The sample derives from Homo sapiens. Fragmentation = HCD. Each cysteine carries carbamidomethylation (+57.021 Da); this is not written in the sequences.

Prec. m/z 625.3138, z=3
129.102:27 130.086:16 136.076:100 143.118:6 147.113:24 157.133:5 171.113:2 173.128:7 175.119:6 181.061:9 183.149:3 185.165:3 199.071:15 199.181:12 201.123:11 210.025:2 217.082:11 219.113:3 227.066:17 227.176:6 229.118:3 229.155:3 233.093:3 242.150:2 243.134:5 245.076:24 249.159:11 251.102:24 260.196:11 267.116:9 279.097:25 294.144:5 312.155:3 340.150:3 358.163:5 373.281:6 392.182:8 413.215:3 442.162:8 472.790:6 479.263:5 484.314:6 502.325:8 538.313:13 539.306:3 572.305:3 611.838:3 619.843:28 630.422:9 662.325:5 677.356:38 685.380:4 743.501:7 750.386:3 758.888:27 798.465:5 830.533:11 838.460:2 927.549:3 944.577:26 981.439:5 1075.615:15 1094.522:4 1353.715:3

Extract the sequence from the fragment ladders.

At charge 3+, a precursor m/z of 625.3138 gives a neutral mass of 1872.920 Da.

y ladder, starting at 19.018 for water plus a proton, read from the C-terminus:
y1 147.113: +128.095 = K
y2 260.196: +113.083 = L/I
y3 373.281: +113.085 = L/I
y4 502.325: +129.044 = E
y5 630.422: +128.097 = K
y6 743.501: +113.079 = L/I
y7 830.533: +87.032 = S
y8 944.577: +114.044 = N
y9 1075.615: +131.038 = M
y11 1353.715: +278.100 = possibly D + Y, or F + M (order not shown)
Step from the final y ion to the whole peptide (MH+): 520.21 = residues not identified by this step

The b ladder begins at 1.007 (a proton) and is read from the N-terminus:
b2 245.076: +244.069 = possibly D + E, or M(+15.99) + P (order not shown)
b3 358.163: +113.087 = L/I

b 358.163 plus y 1353.715 differs from the neutral mass plus two protons by 163.06 = Y

The steps fix <gap 244.069>LY<gap 278.100>MNSLKELLK, where a mass stands for residues that they leave open. L stands for leucine or isoleucine, which have the same mass.

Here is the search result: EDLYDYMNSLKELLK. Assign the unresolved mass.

244.069 Da is ED, whose residues add up to 244.070.
278.100 Da is DY, whose residues add up to 278.090.
Whole peptide: calculated 1872.918 Da, measured 1872.920.

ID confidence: secure, 99%
Fragment matches:
y1-H2O: 129.102
y1-NH3: 130.086
immonium Y: 136.076
y1: 147.113
SL-CO internal: 173.128
LL-CO internal: 199.181
SL internal: 201.123
a2: 217.082
b2-H2O: 227.066
LL internal: 227.176
DL internal: 229.118
EL internal: 243.134
b2: 245.076
YD-CO internal: 251.102
y2: 260.196
YD internal: 279.097
b3-H2O: 340.150
b3: 358.163
y3: 373.281
DLY internal: 392.182
YDY internal: 442.162
y8 2+: 472.790
y4-H2O: 484.314
y4: 502.325
y9 2+: 538.313
y10 2+: 619.843
y5: 630.422
y11 2+: 677.356
y6: 743.501
y12 2+: 758.888
y7: 830.533
y8-NH3: 927.549
y8: 944.577
y9: 1075.615
y11: 1353.715